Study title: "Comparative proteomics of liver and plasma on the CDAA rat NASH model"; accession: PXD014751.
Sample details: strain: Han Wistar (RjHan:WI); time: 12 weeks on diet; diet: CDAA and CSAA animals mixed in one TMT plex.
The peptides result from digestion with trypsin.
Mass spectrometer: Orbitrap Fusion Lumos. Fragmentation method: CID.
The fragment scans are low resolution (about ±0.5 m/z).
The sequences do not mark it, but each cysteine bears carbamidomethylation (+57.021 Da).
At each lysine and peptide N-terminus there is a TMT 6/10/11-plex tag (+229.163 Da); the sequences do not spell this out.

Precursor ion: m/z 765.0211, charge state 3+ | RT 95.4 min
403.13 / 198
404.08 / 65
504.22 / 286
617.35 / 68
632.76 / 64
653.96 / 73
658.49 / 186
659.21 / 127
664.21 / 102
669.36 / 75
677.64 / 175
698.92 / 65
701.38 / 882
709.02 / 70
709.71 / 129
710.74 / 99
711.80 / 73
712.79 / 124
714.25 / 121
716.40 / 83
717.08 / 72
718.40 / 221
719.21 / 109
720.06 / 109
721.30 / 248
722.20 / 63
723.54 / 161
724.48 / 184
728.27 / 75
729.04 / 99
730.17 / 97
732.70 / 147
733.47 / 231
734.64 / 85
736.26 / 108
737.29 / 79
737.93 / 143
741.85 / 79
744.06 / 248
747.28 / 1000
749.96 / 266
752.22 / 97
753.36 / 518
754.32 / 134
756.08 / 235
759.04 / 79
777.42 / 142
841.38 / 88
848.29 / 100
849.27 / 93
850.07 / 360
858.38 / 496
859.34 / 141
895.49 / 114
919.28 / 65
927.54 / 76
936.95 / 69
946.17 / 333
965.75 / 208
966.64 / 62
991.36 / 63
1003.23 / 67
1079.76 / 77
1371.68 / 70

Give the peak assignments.
  403.13 y4
  504.22 y5 +T
  617.35 y6 +I
  777.42 y7 +C
  848.29 y8 +A
  919.28 y9 +A
  718.40 y14²⁺
  858.38 b5
  723.54 b11²⁺
  946.17 b15²⁺
  1003.23 b17²⁺ +GG
  841.38 b5-NH3
  714.25 b11-H2O²⁺
  749.96 b12-H2O²⁺
  936.95 b15-H2O²⁺
  927.54 a6
  404.08 y4 isotope
  859.34 b5 isotope

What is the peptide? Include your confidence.
EQNEQPTGTCAACITGGNR
Est. probability: 99%

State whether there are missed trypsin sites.
There are none.

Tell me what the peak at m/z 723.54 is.
The annotation at m/z 723.54 is b11²⁺, which stands for the first 11 residues (EQNEQPTGTCA), charge 2+.